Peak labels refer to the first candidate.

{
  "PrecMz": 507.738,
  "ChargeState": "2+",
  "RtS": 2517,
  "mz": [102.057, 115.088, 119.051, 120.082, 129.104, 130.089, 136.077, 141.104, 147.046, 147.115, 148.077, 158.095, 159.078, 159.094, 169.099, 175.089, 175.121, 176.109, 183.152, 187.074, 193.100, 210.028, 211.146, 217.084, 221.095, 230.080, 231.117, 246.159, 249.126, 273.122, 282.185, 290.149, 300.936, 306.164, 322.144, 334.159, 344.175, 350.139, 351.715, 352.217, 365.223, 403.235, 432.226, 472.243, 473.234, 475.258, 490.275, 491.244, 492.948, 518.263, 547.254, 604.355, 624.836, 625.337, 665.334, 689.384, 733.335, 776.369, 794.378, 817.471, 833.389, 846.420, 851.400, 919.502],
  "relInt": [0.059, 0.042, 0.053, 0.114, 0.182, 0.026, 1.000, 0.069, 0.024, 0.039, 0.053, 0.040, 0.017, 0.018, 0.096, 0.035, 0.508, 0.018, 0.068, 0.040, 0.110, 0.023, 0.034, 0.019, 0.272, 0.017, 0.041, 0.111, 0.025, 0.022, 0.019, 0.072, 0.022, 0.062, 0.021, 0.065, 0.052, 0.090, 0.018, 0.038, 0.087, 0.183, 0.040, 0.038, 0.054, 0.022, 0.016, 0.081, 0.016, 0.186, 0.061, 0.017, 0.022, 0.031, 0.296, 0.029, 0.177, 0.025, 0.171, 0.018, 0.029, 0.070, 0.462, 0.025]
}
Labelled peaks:
- 136.077: imm. Y
- 175.121: y1
- 851.400: y7
- 665.334: y5
- 221.095: b2
- 518.263: y4
- 403.235: y3
- 794.378: y6
- 120.082: imm. F
- 193.100: a2
- 350.139: b3
- 290.149: y2
- 102.057: imm. E
- 187.074: int(GE)
- 158.095: y1-NH3
- 833.389: y7-H2O
- 776.369: y6-H2O
- 273.122: y2-NH3
- 322.144: a3
- 159.078: int(GE-CO)
Proposed peptide: YGEFDIDR 99%
Modified residues: none; Backbone bonds with an ion: 7 of 7; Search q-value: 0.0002; Residues whose order the peaks leave open: none

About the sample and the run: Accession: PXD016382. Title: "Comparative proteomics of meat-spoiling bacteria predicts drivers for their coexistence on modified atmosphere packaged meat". Digested with trypsin. The spectra come from Q Exactive HF-X, and fragmentation was by HCD.